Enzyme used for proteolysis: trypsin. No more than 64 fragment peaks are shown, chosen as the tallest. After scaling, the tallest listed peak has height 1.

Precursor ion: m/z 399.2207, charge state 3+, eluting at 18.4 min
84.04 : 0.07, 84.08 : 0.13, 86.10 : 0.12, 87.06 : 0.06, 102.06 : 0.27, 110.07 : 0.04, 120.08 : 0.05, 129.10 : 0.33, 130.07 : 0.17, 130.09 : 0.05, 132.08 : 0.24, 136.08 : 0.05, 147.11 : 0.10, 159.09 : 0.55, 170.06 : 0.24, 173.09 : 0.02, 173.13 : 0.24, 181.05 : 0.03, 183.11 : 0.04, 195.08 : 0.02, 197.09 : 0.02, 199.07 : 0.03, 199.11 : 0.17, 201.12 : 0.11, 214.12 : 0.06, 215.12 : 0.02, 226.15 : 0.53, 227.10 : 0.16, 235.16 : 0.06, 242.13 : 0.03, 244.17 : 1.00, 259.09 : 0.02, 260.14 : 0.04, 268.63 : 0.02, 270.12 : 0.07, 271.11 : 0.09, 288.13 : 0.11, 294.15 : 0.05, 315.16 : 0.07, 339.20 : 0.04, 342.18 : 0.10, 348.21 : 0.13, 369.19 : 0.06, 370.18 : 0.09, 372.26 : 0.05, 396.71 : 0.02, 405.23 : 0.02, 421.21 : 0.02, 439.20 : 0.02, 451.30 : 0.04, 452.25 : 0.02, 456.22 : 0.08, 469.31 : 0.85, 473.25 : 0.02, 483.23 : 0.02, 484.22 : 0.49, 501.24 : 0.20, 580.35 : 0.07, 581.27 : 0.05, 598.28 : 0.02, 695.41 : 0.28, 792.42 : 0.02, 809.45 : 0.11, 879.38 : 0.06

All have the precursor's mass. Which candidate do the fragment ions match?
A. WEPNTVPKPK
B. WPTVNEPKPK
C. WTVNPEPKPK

C
Matches among the b and y ions: 5 for A, 5 for B and 11 for C.

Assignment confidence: 99%
Assigned peaks: 84.08 -> imm. K-NH3, 87.06 -> imm. N, 102.06 -> imm. E, 129.10 -> y1-H2O, 130.09 -> y1-NH3, 147.11 -> y1, 159.09 -> imm. W, 173.13 -> internal-TV-CO, 183.11 -> internal-TV-H2O, 199.11 -> internal-PE-CO, 201.12 -> internal-TV, 214.12 -> internal-VN, 226.15 -> y2-H2O, 227.10 -> internal-PE, 235.16 -> y4++, 244.17 -> y2, 260.14 -> a2, 270.12 -> b2-H2O, 288.13 -> b2, 315.16 -> internal-TVN, 339.20 -> y6-H2O++, 348.21 -> y6++, 369.19 -> b3-H2O, 372.26 -> y3, 396.71 -> y7-NH3++, 405.23 -> y7++, 451.30 -> y4-H2O, 452.25 -> internal-PEPK, 469.31 -> y4, 473.25 -> a4, 483.23 -> b4-H2O, 484.22 -> b4-NH3, 501.24 -> b4, 581.27 -> b5-NH3, 695.41 -> y6, 792.42 -> y7-NH3, 809.45 -> y7